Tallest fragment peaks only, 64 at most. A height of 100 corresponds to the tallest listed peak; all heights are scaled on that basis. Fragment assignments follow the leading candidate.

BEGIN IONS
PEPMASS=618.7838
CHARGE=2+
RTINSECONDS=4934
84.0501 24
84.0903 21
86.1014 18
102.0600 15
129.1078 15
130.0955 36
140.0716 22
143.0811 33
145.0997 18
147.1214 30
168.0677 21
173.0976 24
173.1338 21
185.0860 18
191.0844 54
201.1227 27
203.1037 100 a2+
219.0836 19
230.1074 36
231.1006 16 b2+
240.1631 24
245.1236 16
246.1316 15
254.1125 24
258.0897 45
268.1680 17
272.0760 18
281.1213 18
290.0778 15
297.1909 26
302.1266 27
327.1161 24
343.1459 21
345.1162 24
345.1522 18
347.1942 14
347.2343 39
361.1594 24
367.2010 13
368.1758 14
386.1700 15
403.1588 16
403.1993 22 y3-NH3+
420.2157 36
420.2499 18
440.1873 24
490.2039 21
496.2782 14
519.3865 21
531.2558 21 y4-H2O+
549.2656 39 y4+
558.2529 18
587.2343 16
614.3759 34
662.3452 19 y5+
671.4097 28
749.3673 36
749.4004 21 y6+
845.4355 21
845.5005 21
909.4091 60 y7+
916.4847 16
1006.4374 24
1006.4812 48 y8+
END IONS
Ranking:
* TEPC[Carbamidomethyl]SLEC[Carbamidomethyl]LK | 98%
Molecular formula: C50H85N13O19S2 | Calculated mass: 1235.5526 Da | Precursor mass error: +0.4 ppm | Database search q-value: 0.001 | Precursor neutral mass: 1235.553 Da

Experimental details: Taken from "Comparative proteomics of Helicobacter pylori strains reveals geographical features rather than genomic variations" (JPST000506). Experimental condition: organism: Helicobacter pylori. Proteolysis: trypsin.